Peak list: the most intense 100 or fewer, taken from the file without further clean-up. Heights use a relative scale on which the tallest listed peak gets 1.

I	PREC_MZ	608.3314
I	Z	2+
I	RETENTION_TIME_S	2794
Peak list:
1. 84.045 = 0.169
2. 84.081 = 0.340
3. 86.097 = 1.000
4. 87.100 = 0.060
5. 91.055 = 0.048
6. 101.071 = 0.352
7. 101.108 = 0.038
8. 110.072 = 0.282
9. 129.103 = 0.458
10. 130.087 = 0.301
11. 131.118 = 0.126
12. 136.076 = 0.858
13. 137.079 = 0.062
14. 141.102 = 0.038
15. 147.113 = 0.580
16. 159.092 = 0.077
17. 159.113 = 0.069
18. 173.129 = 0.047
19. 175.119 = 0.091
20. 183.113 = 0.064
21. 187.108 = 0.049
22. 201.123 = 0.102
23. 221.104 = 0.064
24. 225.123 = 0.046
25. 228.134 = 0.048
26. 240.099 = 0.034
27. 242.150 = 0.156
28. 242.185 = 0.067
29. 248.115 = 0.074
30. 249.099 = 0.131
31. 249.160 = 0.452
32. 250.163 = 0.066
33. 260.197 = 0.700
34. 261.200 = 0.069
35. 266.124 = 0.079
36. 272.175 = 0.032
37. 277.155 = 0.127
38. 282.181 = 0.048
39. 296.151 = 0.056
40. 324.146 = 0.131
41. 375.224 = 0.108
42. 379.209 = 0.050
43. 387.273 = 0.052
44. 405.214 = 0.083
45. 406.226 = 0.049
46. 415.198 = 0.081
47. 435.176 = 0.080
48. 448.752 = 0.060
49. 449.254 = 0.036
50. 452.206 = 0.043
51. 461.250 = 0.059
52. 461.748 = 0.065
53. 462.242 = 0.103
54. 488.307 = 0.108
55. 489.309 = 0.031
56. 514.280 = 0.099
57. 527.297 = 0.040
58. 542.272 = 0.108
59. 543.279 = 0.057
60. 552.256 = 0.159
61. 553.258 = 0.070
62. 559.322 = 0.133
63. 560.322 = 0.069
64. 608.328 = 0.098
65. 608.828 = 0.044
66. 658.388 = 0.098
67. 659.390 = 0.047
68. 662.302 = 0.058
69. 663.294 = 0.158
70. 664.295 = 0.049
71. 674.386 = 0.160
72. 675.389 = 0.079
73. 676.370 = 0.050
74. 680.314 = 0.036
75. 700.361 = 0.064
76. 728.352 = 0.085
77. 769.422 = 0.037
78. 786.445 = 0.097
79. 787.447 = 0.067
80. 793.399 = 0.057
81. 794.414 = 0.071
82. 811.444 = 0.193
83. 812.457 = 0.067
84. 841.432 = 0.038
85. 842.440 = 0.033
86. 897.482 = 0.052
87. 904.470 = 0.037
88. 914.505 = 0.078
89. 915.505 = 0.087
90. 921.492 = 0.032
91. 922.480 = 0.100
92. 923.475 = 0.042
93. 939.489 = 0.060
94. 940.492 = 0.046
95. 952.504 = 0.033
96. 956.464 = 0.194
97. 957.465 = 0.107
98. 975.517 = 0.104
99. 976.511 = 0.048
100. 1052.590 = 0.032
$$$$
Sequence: YLQHWLDLK
Posterior probability: 0.99
Lower-ranked matches: none in contention
Precursor error: +2.8 ppm
Explained intensity: 74%
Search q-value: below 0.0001
Observed mass: 1214.648 Da
Order not shown by the fragments: none
Labelled peaks: immonium Q-NH3 84.045 | immonium K-NH3 84.081 | immonium L/I 86.097 | immonium L/I iso1 87.100 | immonium Q 101.071 | immonium K 101.108 | immonium H 110.072 | y1-H2O 129.103 | y1-NH3 130.087 | immonium Y 136.076 | immonium Y iso1 137.079 | y1 147.113 | immonium W 159.092 | internal LQ 242.150 | y2-H2O 242.185 | a2 249.160 | a2 iso1 250.163 | y2 260.197 | y2 iso1 261.200 | internal QH 266.124 | b2 277.155 | internal HW-CO 296.151 | internal HW 324.146 | y3 375.224 | internal LQH 379.209 | b3 405.214 | y6++ 406.226 | internal WLD 415.198 | internal QHW 452.206 | y7-H2O++ 461.250 | y7-NH3++ 461.748 | y4 488.307 | y4 iso1 489.309 | a4 514.280 | b4 542.272 | b4 iso1 543.279 | internal HWLD 552.256 | internal HWLD iso1 553.258 | precursor++ 608.328 | precursor++ iso1 608.828 | y5 674.386 | y5 iso1 675.389 | a5 700.361 | b5 728.352 | y6-NH3 794.414 | y6 811.444 | b6 841.432 | b6 iso1 842.440 | y7-H2O 921.492 | y7-NH3 922.480 | b7 956.464 | b7 iso1 957.465 | y8 1052.590

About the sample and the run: Proteolysis was carried out with trypsin. Frag. method: HCD.